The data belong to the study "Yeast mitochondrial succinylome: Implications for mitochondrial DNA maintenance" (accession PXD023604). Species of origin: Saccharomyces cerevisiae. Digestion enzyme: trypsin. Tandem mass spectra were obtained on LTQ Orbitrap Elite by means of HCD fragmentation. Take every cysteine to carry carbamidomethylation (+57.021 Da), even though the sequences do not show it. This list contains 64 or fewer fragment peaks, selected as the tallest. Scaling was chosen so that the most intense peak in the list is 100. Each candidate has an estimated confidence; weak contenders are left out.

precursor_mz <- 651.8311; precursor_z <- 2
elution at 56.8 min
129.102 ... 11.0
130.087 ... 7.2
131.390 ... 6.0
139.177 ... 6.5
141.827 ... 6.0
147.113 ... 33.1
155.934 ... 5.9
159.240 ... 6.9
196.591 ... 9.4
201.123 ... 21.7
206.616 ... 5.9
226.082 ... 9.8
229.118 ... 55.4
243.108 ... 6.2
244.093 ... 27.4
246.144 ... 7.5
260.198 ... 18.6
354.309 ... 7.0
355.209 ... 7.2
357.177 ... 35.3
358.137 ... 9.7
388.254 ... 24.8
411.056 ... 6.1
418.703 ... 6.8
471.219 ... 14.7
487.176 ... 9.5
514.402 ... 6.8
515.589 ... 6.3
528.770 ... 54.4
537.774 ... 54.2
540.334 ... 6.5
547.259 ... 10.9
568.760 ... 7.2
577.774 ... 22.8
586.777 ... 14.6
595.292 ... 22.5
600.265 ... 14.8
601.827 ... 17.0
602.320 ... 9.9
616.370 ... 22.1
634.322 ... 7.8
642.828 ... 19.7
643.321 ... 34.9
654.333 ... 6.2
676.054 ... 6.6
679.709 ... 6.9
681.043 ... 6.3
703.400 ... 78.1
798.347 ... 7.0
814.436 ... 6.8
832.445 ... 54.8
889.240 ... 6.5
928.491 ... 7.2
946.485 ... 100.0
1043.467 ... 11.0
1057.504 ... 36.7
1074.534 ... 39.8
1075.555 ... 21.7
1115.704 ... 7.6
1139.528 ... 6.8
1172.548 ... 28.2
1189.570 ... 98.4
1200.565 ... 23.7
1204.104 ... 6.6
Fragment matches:
* 147.113 = y1
* 260.198 = y2
* 388.254 = y3
* 616.370 = y4
* 703.400 = y5
* 832.445 = y6
* 946.485 = y7
* 1074.534 = y8
* 537.774 = y8++
* 1189.570 = y9
* 595.292 = y9++
* 229.118 = b2
* 357.177 = b3
* 471.219 = b4
* 600.265 = b5
* 1043.467 = b8
* 129.102 = y1-H2O
* 130.087 = y1-NH3
* 814.436 = y6-H2O
* 1057.504 = y8-NH3
* 528.770 = y8-H2O++
* 1172.548 = y9-NH3
* 586.777 = y9-NH3++
* 1139.528 = b9-NH3
* 201.123 = a2
* 642.828 = p-H2O++
* 643.321 = p-NH3++
* 243.108 = int(QN)
* 244.093 = int(DQ)
* 358.137 = int(DQN)
* 487.176 = int(DQNE)
Possible identities:
1) IDQNESK(succ)QLK - 99%
Mods: succinylation on K7 | Formula: C54H91N15O22 | Theoretical neutral mass: 1301.6463 Da | Intensity explained: 77% | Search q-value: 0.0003 | Precursor neutral mass: 1301.648 Da | Stretches of unproven order: none